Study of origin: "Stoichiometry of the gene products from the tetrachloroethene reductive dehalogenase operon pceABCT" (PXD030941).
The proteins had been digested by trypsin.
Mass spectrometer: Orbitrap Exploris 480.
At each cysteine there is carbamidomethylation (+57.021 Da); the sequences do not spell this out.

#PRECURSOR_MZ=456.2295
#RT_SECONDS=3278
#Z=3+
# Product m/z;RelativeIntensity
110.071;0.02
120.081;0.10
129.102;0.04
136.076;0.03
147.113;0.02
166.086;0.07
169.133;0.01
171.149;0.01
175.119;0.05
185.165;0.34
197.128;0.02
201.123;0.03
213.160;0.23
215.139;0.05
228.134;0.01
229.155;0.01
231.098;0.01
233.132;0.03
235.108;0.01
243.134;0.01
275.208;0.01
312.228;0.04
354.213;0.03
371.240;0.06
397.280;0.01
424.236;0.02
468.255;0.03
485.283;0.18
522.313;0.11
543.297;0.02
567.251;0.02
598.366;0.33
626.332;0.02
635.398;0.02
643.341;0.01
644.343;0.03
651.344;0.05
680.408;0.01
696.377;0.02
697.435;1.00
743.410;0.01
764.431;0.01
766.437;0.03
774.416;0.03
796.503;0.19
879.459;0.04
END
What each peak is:
110.071,Imm-H
175.119,y1
201.123,a2
522.313,y4
635.398,y5
766.437,y6
Match: VEGADEMIPHIR
P(correct): 0.90
PTMs: none
Theoretical neutral mass: 1365.6711 Da
Precursor mass error: -3.2 ppm
Share of listed intensity explained: 8%
Bond coverage: 4 of 11
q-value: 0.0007